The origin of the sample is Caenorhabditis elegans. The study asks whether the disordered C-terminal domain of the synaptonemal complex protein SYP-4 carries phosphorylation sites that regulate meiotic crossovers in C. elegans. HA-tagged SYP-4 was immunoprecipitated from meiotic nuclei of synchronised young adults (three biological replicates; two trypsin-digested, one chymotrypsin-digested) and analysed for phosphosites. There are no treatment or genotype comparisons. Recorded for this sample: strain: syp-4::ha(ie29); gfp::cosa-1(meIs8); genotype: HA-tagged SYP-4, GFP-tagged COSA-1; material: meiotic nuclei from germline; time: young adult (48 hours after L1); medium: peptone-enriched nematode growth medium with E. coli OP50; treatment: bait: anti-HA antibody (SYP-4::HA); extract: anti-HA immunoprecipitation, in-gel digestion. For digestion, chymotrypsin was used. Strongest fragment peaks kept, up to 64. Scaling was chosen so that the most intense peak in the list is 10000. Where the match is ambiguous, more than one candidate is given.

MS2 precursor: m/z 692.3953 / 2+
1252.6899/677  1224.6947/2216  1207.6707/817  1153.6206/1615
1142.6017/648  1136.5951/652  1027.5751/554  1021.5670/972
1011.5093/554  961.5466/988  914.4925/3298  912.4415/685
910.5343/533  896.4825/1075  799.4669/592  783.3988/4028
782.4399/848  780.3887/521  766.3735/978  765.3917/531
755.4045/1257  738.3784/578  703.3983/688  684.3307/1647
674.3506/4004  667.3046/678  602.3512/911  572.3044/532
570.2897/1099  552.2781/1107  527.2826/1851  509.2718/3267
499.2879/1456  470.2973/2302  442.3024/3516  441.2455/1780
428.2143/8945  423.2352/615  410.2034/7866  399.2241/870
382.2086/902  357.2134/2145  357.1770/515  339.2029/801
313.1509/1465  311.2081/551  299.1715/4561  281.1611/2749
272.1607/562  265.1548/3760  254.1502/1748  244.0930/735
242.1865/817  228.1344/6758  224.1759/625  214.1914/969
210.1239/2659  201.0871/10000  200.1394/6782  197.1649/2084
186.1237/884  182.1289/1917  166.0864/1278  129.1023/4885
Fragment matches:
| m/z | ion |
|---|---|
| 442.3024 | a4 |
| 914.4925 | y8 |
| 470.2973 | b4 |
| 1224.6947 | a11 |
| 357.2134 | b3 |
| 1153.6206 | b10 |
| 896.4825 | y8-H2O |
| 1021.5670 | b9-H2O |
| 214.1914 | a2 |
| 602.3512 | y5 |
| 782.4399 | b7 |
| 242.1865 | b2 |
| 339.2029 | b3-H2O |
| 703.3983 | y6 |
| 1252.6899 | b11 |
| 1136.5951 | b10-NH3 |
| 1142.6017 | y10 |
| 224.1759 | b2-H2O |
| 1027.5751 | y9 |
| 910.5343 | b8 |
Best hit: KIDLPNTKENVL - 99%
Precursor error: -0.6 ppm; Cleavages seen: 8 of 11; Measured neutral mass: 1382.776 Da; Specificity: one end was not made by the enzyme; Order taken from the database: K1-I2, P5-N6, E9-N10